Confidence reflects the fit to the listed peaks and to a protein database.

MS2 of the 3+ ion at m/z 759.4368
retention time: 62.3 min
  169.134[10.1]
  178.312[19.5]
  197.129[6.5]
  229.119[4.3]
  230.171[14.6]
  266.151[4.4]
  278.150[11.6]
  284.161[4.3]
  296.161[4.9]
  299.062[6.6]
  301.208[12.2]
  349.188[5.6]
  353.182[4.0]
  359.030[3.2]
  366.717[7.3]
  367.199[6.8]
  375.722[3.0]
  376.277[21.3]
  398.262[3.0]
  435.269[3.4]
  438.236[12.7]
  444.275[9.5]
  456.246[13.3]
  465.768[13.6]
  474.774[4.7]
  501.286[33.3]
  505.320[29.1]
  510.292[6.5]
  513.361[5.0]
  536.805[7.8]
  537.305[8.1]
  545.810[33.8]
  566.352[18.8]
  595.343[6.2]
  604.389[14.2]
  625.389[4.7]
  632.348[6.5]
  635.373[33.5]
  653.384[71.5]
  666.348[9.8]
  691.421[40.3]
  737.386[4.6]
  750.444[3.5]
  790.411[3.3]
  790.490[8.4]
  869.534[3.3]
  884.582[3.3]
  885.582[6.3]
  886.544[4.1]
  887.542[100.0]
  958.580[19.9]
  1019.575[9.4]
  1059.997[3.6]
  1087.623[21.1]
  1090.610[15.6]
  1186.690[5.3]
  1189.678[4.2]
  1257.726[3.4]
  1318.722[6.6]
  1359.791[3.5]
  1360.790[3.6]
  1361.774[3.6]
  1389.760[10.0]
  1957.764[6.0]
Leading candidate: [+229.1629]-APPASPPTAAVEAPVSVEK[+229.1629] 99%
PTMs: a TMT 6/10/11-plex tag on the N-terminus and a TMT 6/10/11-plex tag on K19
Elemental formula: C97[13C]8H172N22[15N]2O31
Calculated mass: 2275.2829 Da
Precursor mass error: +2.5 ppm
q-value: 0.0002
Stretches of unproven order: P3-A4, P7-A9
Labelled peaks: 887.542 -> y6, 653.384 -> b5, 691.421 -> y4, 635.373 -> b5-H2O, 505.320 -> y2, 376.277 -> y1, 1087.623 -> y8, 958.580 -> y7, 566.352 -> b4, 1090.610 -> b10, 230.171 -> whole tag, 604.389 -> y3, 438.236 -> int PPTAA, 301.208 -> b1, 278.150 -> int PPT-H2O, 169.134 -> int PV-CO, 1389.760 -> b13, 444.275 -> y6^2, 1019.575 -> b9, 790.490 -> y5, 537.305 -> int PPTAAV, 367.199 -> int PPTA, 1318.722 -> b12, 197.129 -> int PV, 1186.690 -> y9, 296.161 -> int PPT, 625.389 -> a5, 266.151 -> int PPA, 284.161 -> int PVS, 229.119 -> int VE, 1189.678 -> b11, 353.182 -> int PPAS, 1361.774 -> a13, 750.444 -> b6, 435.269 -> y6-H2O^2, 1257.726 -> y10, 869.534 -> y6-H2O, 398.262 -> b2

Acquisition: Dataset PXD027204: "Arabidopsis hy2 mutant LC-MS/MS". Sample organism: Arabidopsis thaliana. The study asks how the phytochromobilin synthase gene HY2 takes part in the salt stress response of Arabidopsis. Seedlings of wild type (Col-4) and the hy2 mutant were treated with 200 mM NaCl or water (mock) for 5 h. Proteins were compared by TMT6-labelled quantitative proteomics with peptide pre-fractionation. Sample conditions: strain: Col-4; material: seedlings; genotype: wild type; medium: half-strength Murashige and Skoog, 1% sucrose, agar; fraction: 5. For digestion, trypsin was used. Spectra from Orbitrap Fusion Lumos, fragmentation method HCD.